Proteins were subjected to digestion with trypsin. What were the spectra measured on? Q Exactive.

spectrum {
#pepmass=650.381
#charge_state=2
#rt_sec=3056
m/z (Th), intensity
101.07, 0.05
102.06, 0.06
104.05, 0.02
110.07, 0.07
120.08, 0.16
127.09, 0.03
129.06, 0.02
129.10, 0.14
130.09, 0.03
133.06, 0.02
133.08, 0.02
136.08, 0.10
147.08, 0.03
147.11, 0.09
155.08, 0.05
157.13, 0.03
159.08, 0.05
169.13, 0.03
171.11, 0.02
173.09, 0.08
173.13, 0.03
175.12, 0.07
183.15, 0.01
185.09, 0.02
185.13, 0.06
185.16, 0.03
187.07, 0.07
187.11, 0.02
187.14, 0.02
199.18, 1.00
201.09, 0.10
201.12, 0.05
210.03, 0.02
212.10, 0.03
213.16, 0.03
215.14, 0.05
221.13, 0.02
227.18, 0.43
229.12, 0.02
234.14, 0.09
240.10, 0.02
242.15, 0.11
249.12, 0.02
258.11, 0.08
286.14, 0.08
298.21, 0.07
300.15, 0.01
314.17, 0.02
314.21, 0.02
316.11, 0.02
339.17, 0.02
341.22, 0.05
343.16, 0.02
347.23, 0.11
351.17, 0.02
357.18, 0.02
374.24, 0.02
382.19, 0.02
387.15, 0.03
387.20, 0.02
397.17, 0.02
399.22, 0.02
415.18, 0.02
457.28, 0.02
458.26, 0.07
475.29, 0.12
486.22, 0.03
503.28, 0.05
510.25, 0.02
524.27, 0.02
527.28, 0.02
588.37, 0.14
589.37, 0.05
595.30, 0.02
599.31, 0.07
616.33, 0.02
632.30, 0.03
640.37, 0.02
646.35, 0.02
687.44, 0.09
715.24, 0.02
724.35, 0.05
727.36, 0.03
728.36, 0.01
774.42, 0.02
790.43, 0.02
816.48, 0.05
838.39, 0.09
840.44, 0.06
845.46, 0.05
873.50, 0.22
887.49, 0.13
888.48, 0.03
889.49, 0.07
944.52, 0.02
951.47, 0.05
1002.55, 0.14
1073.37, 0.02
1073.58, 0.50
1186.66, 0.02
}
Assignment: IIAEGEVLQLSK 99%
Mods: none
Calculated monoisotopic mass: 1298.7446 Da
Precursor neutral mass: 1298.747 Da
What each peak is: y1 (147.11) | y2 (234.14) | y3 (347.23) | y4 (475.29) | y5 (588.37) | y6 (687.44) | y7 (816.48) | y8 (873.50) | y9 (1002.55) | y10 (1073.58) | y11 (1186.66) | b2 (227.18) | b3 (298.21) | y1-H2O (129.10) | y1-NH3 (130.09) | y4-H2O (457.28) | y4-NH3 (458.26) | a2 (199.18) | int IA-CO (157.13) | int EG-CO (159.08) | int AE-CO (173.09) | int LS-CO (173.13) | int IA (185.13) | int VL-CO (185.16) | int EG (187.07) | int AE (201.09) | int LS (201.12) | int VL (213.16) | int EV (229.12) | int AEG-H2O (240.10) | int LQ (242.15) | int AEG (258.11) | int GEV (286.14) | int IAE (314.17) | int EGE (316.11) | int VLQ (341.22) | int AEGE (387.15) | int GEVL (399.22) | int EGEV (415.18) | imm Q (101.07) | imm E (102.06)